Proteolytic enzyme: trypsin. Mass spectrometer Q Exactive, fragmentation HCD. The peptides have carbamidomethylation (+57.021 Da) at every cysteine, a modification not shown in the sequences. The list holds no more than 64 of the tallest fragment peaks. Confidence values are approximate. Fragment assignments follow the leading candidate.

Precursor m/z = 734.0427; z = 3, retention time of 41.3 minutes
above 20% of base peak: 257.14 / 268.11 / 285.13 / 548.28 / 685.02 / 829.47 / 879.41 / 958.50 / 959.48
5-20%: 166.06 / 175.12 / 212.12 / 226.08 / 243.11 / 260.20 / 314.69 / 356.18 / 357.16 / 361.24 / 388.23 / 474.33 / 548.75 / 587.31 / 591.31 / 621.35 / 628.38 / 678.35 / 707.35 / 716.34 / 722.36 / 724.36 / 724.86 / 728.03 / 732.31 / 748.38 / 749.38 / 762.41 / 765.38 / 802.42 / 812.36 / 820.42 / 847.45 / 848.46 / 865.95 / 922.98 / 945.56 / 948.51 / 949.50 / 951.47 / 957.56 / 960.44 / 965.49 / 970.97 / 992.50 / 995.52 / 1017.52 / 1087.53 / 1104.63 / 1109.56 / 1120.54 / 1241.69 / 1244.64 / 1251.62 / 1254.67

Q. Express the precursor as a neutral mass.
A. With 1.00728 as the proton mass, (m/z − 1.00728) × 3 = 2199.106 Da.

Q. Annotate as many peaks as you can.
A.
260.20	y2+
361.24	y3+
474.33	y4+
829.47	y7+
957.56	y8+
1104.63	y9+
1241.69	y10+
621.35	y10++
865.95	y14++
922.98	y15++
958.50	y16++
685.02	y17+++
285.13	b2+
356.18	b3+
732.31	b6+
548.75	b9++
970.97	b16++
949.50	y16-H2O++
257.14	a2+

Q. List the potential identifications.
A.
1) FHANFDVQHFKPEEITIK (confident, 99%)